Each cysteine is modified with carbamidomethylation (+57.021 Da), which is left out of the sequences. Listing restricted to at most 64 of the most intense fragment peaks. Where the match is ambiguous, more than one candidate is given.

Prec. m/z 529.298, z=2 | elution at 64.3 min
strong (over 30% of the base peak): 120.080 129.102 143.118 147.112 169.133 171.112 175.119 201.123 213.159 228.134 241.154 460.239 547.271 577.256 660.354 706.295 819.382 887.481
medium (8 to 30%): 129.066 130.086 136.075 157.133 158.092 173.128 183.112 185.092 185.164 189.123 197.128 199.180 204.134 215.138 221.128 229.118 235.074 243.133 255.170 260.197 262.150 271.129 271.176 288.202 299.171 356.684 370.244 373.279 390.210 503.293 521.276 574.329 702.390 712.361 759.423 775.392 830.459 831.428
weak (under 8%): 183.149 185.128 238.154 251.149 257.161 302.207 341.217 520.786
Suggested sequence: GLGAVLSPSEK - 99%
PTMs: none
Molecular formula: C46H80N12O16
Monoisotopic mass: 1056.5815 Da
Backbone bonds with an ion: 7 of 10
Precursor neutral mass: 1056.581 Da
Stretches of unproven order: G1-L2, P8-E10
Fragment ions: 147.112 -> y1, 460.239 -> y4, 547.271 -> y5, 660.354 -> y6, 759.423 -> y7, 830.459 -> y8, 887.481 -> y9, 171.112 -> b2, 228.134 -> b3, 299.171 -> b4, 129.102 -> y1-H2O, 130.086 -> y1-NH3, 143.118 -> a2, 271.176 -> a4, 520.786 -> precursor-NH3++, 341.217 -> int. LGAV

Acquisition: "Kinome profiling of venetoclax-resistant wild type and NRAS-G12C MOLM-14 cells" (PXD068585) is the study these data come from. The biological material was derived from Homo sapiens. Conditions of this sample: strain: MOLM-14; material: cells; genotype: NRAS G12C; extract: multiplexed kinase inhibitor bead enrichment. The protein sample was treated with trypsin for digestion. Peptides were fragmented with HCD and the spectra were recorded on Q Exactive HF.